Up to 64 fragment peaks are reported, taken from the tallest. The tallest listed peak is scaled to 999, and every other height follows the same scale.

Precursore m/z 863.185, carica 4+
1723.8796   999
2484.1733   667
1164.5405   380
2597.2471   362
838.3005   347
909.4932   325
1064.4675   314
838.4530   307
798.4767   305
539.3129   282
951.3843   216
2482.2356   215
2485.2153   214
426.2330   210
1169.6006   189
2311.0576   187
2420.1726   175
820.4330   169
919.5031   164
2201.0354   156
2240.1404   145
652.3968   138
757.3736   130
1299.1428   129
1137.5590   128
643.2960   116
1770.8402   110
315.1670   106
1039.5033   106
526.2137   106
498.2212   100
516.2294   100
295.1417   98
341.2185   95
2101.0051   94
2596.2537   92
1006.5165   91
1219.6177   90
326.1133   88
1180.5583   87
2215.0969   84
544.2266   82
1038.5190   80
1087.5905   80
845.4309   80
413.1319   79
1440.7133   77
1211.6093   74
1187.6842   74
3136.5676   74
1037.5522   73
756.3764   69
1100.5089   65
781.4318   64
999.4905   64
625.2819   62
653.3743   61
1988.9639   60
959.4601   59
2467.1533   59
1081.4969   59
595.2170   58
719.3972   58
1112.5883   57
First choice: SINPTINIIGVQSENVHGM[Oxidation]AASYQAGEIINHR (strong)
Mods: oxidation on M19 | Elemental formula: C147H237N45O49S | Calculated monoisotopic mass: 3448.7158 Da | Share of listed intensity explained: 39% | From protein: L-threonine dehydratase catabolic TdcB (tdcB, A0A7H8UFS6) | Organism: Enterobacter cloacae | Measured neutral mass: 3448.711 Da | Order taken from the database: S1-N3, P4-I8, G10-V11, S13-V16, H17-Y23, I29-R32
Assignments:
  539.3129 y4
  652.3968 y5
  781.4318 y6
  838.4530 y7
  909.4932 y8
  1037.5522 y9
  1770.8402 y16
  1100.5089 y20++
  1164.5405 y21++
  2484.1733 y23
  2597.2471 y24
  1299.1428 y24++
  315.1670 b3
  820.4330 y7-H2O
  2311.0576 y21-NH3
  2420.1726 y23-CH4SO
  2467.1533 y23-NH3
  341.2185 int INI
  426.2330 int INPT

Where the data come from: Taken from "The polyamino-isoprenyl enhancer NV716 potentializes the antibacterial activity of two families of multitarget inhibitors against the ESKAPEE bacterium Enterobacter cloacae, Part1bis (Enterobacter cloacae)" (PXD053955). Derived from Enterobacter cloacae. Recorded for this sample: strain: ATCC 23355; material: cell lysate; extract: streptavidin enrichment of click-labelled proteins. The digest was prepared with trypsin. The instrument used was Q Exactive Plus. Where isotope peaks gave a fragment's charge, it was converted to its singly charged m/z.